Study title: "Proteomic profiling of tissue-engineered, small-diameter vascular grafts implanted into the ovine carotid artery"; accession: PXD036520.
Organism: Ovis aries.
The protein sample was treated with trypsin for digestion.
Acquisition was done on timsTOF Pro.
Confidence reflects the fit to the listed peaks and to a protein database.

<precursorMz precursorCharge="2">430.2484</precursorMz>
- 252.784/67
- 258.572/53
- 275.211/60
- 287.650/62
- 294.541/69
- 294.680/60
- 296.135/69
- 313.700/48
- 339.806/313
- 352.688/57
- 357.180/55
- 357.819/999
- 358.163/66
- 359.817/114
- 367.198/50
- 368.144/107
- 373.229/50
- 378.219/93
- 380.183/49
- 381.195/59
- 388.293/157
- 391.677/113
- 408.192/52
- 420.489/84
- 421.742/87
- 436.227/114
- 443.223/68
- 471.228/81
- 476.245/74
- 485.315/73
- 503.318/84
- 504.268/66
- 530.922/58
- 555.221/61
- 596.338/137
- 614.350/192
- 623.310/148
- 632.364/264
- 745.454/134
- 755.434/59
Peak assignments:
| m/z | ion |
|---|---|
| 275.211 | y2 |
| 357.180 | b3 |
| 358.163 | internal LED |
| 373.229 | y6^2 |
| 388.293 | y3 |
| 421.742 | precursor-NH3^2 |
| 485.315 | y4-H2O |
| 503.318 | y4 |
| 614.350 | y5-H2O |
| 632.364 | y5 |
| 745.454 | y6 |
Top candidate: NLEDIKK
Probability: 98%
Modified residues: none
Chemical formula: C37H66N10O13
Share of listed intensity explained: 27%
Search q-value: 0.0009
Observed mass: 858.482 Da